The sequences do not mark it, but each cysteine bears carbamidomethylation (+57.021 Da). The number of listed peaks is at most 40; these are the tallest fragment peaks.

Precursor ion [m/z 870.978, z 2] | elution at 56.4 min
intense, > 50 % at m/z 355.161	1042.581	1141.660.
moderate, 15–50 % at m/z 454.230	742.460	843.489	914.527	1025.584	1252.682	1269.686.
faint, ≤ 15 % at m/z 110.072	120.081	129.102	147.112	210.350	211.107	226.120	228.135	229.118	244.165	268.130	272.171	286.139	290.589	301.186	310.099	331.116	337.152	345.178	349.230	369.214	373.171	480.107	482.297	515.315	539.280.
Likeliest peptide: (+27.99)-VTGSVQVQATNLTLGPK
Match confidence: fairly high, 90%
Theoretical neutral mass: 1739.9418 Da | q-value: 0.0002 | Residues the ladder does not order: V1-T2, V5-Q6, T10-L12, T13-L14
Peak assignments:
y1-H2O 129.102
y1 147.112
b2-H2O 211.107
VQ internal 228.135
b2 229.118
y2 244.165
b3-H2O 268.130
b3 286.139
y3 301.186
a4 345.178
b4-H2O 355.161
TLGP internal 369.214
b4 373.171
b5-H2O 454.230
y5 515.315
y8 843.489
y9 914.527
y10 1042.581
y11 1141.660
y12-NH3 1252.682

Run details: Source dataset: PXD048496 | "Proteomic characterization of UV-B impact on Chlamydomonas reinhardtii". Source species: Chlamydomonas reinhardtii. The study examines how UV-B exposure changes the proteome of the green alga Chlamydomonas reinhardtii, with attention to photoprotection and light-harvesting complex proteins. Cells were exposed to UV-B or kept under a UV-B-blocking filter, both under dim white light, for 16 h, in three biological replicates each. Conditions of this sample: material: cells, membrane-enriched pellet; treatment: UV-B; time: 16 h; medium: High Salt Medium. Cleaved with trypsin. Recorded on Q Exactive HF.